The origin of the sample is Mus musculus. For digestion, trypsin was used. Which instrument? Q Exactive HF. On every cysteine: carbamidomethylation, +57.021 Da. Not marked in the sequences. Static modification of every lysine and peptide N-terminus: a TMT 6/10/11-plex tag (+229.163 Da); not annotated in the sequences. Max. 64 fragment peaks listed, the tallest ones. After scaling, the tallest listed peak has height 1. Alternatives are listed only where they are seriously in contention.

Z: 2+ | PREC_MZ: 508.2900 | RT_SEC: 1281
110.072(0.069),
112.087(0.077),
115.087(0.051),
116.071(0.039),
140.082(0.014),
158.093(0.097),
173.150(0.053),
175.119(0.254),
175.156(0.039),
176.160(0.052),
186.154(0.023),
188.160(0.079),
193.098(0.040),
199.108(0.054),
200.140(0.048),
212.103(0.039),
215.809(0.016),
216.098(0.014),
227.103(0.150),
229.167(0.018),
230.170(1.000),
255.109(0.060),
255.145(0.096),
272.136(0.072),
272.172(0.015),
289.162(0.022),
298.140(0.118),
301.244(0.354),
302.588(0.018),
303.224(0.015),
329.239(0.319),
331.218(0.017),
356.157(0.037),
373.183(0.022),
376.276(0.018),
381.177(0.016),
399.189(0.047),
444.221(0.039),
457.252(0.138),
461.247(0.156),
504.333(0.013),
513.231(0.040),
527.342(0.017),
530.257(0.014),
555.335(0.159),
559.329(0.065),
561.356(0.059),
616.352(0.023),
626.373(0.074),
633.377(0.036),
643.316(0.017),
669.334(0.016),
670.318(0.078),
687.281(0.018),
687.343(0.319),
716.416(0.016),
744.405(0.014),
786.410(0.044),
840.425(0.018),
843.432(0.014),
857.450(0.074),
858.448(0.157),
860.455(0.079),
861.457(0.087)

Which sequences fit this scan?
{"VPEATNR": "almost certain"}

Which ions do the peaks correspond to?
230.17 [tag ion], 301.24 [a(1)], 329.24 [b(1)], 687.34 [y(6)], 175.12 [y(1)], 555.34 [b(3)], 461.25 [y(4)], 298.14 [internal PEA], 158.09 [y(1)-NH3], 670.32 [y(6)-NH3], 112.09 [imm(R-NH3)], 626.37 [b(4)], 272.14 [y(2)-NH3], 399.19 [internal PEAT], 513.23 [internal PEATN], 444.22 [y(4)-NH3], 289.16 [y(2)], 373.18 [y(3)-NH3], 527.34 [a(3)], 669.33 [y(6)-H2O]

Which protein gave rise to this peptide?
Antithrombin-III (Serpinc1, P32261), residues 73 to 79.